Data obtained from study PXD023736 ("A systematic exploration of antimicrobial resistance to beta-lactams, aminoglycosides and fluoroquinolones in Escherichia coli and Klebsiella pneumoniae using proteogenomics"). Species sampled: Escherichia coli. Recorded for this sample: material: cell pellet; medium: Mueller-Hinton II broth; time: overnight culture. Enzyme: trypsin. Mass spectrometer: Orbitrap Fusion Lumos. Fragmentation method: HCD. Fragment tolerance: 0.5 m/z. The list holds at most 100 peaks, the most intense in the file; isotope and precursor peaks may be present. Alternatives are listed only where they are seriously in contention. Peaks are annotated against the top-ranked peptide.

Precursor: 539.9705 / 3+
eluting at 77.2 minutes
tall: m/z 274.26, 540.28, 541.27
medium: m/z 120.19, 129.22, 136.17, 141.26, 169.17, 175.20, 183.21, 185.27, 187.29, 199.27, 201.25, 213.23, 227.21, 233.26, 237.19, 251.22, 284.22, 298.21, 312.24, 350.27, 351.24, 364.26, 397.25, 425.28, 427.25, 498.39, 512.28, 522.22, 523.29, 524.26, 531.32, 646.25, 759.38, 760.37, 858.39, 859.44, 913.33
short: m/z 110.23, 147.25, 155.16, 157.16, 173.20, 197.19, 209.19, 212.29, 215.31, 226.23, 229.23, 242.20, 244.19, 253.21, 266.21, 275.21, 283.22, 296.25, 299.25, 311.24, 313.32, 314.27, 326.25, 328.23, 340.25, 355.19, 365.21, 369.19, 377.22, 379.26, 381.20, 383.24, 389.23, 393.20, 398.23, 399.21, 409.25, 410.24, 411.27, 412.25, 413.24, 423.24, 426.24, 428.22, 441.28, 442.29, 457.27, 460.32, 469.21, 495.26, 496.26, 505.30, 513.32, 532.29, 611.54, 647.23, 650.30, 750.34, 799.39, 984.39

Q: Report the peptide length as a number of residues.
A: 15 residues long.

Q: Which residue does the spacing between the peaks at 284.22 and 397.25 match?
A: The gap comes to 113.03. The residue that fits is leucine or isoleucine (L/I), residue mass 113.08.

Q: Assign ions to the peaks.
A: imm. H (110.23), a2 (155.16), y1-H2O (157.16), y1 (175.20), b2 (183.21), b3-H2O or y5++ (266.21), y2 (274.26), b3 (284.22), y3 (389.23), b4 (397.25), y4 (460.32), y9++ (498.39), y5 (531.32), y11++ (611.54), y6 (646.25), y6 iso1 (647.23), y7 (759.38), y8 (858.39)

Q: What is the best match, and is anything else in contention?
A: [-17.0265]-QATLLLHVIDAADVR (prob. 99%)

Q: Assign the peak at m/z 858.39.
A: The peak at m/z 858.39 is the ion y8, which here means the last 8 residues (VIDAADVR), charge 1+.

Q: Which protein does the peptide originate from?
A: GTPase HflX (hflX, P25519), residues 276 to 290.

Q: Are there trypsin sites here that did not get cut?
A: No missed sites.

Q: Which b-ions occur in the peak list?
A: b2, b3 and b4.